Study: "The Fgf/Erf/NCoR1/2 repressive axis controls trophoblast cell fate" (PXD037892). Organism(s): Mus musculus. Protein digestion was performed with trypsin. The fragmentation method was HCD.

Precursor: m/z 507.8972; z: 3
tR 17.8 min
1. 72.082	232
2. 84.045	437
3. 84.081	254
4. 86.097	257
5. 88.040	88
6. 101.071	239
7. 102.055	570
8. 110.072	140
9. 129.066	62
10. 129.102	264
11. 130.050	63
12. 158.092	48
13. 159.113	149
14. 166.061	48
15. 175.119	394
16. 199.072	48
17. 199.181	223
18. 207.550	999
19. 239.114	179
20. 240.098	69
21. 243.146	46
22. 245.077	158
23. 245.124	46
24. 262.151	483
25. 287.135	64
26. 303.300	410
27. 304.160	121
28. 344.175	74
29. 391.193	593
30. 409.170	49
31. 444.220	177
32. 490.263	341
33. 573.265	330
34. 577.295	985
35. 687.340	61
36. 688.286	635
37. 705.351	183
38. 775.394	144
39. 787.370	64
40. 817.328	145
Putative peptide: KGSGGGEDEQSVESR (near certain)
Mass error: -0.3 ppm
Intensity explained: 67%
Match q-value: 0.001
Fragment assignments: 175.119 (y1+); 262.151 (y2+); 391.193 (y3+); 490.263 (y4+); 577.295 (y5+); 705.351 (y6+); 444.220 (b6+); 573.265 (b7+); 287.135 (b7++); 688.286 (b8+); 817.328 (b9+); 409.170 (b9++); 158.092 (y1-NH3+); 245.124 (y2-NH3+); 687.340 (y6-H2O+); 344.175 (y6-H2O++); 245.077 (int. ED); 72.082 (immonium V); 84.045 (immonium E-H2O); 84.081 (immonium K-NH3); 88.040 (immonium D); 101.071 (immonium Q); 102.055 (immonium E)